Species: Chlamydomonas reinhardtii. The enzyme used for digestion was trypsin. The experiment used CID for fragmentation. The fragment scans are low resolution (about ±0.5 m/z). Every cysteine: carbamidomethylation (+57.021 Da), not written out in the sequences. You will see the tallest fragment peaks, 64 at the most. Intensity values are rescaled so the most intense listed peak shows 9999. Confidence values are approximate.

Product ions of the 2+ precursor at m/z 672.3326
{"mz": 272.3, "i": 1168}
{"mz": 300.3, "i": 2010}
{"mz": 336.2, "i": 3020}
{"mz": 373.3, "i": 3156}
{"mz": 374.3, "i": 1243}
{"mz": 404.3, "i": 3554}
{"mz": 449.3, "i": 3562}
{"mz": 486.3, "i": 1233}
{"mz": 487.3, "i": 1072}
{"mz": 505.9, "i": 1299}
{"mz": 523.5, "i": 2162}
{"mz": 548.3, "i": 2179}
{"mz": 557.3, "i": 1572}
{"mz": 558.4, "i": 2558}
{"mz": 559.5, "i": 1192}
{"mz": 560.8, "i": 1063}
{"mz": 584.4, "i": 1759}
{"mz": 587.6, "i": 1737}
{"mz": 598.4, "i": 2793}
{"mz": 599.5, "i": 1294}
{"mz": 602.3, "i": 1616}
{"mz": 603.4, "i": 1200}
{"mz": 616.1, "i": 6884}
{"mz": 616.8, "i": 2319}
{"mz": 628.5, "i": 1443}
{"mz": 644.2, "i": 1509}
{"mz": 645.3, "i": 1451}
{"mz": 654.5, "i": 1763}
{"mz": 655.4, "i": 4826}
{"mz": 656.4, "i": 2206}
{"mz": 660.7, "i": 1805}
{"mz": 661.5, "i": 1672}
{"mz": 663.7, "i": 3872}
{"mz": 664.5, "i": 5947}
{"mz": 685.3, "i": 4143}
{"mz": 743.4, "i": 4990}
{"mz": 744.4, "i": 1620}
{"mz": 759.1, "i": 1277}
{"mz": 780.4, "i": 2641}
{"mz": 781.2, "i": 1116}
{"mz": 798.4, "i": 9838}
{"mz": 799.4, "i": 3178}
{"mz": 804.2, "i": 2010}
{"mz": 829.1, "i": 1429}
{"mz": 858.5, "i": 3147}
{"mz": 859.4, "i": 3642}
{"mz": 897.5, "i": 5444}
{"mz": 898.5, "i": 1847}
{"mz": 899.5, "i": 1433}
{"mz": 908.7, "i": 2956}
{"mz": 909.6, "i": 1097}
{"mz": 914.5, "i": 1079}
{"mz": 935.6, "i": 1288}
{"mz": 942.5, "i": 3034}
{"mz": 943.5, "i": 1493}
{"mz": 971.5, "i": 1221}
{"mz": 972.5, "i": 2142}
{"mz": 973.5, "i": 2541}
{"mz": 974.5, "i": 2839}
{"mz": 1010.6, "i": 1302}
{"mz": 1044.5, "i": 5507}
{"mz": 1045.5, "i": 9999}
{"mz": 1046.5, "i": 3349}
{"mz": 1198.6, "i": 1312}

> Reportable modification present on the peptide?
No, nothing to report.

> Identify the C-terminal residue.
K (lysine).

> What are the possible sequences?
1) IWADGNEGKPEK | 99%

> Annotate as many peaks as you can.
- 272.3: a2
- 300.3: b2
- 373.3: y3
- 486.3: b4
- 558.4: y5
- 559.5: y5+i
- 616.1: y11²⁺
- 663.7: precursor-H2O²⁺
- 858.5: y8
- 971.5: b9
- 973.5: y9
- 1044.5: y10

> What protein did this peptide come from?
Glutamine synthetase, chloroplastic (GLN2, Q42689), residues 40 to 51; it is shared, with other genes numbering 1.

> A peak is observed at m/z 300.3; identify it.
The signal at m/z 300.3 is annotated b2: the first 2 residues (IW), charge 1+.